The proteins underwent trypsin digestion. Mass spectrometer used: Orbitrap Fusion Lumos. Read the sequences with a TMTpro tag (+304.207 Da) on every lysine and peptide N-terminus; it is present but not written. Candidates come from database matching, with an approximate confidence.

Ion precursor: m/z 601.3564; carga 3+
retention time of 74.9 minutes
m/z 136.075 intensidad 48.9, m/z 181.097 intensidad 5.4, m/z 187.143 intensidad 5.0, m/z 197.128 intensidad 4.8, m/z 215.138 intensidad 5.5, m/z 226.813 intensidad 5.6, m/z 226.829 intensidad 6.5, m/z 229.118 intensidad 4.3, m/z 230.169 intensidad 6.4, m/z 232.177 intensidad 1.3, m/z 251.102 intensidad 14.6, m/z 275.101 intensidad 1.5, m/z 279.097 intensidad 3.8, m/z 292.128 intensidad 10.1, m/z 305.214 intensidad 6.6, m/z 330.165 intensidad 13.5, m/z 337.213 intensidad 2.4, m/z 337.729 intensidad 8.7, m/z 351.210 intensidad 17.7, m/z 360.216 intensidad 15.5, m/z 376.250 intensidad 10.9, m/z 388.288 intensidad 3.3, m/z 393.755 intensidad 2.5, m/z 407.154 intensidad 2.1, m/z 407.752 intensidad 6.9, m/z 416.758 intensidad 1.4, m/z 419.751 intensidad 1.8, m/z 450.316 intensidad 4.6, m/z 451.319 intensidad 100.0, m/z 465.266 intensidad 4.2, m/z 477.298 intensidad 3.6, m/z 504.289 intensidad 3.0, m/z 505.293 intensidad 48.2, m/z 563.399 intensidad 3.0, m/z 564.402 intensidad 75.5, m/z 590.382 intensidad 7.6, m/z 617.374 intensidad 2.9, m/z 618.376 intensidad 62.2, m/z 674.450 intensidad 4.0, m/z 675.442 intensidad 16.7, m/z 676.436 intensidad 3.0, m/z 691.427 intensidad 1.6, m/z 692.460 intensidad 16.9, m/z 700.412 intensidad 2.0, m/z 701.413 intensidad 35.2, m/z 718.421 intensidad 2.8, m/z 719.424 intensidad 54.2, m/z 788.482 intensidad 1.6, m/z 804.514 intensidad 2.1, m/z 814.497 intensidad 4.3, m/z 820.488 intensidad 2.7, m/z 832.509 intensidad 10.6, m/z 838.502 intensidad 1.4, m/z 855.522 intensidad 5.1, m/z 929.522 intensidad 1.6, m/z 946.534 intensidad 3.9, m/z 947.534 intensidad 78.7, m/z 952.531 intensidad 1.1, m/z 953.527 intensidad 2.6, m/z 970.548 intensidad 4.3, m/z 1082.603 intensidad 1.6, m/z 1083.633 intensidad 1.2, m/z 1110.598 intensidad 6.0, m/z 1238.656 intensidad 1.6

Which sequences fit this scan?
AEITLDYQLK [99%]

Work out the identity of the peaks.
Y immonium = 136.075 | IT-CO internal = 187.143 | IT-H2O internal = 197.128 | IT internal = 215.138 | LD internal = 229.118 | DY-CO internal = 251.102 | DY internal = 279.097 | YQ internal = 292.128 | cleaved tag = 305.214 | TLD internal = 330.165 | b1 = 376.250 | DYQ internal = 407.154 | y4-NH3²⁺ = 419.751 | y1 = 451.319 | a2 = 477.298 | b2 = 505.293 | y2 = 564.402 | a3 = 590.382 | b3 = 618.376 | y3-H2O = 674.450 | a4 = 691.427 | y3 = 692.460 | b4-H2O = 701.413 | b4 = 719.424 | a5 = 804.514 | b5-H2O = 814.497 | b5 = 832.509 | y4-NH3 = 838.502 | y4 = 855.522 | b6-H2O = 929.522 | b6 = 947.534 | y5-H2O = 952.531 | y5-NH3 = 953.527 | y5 = 970.548 | a7 = 1082.603 | y6 = 1083.633 | b7 = 1110.598 | b8 = 1238.656

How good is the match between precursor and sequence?
The mass error is -0.5 ppm, as the calculated m/z is 601.3567.

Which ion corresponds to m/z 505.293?
Peak m/z 505.293 -> b2: the first 2 residues (AE), charge 1+.

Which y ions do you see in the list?
y1, y2, y3, y4, y5 and y6.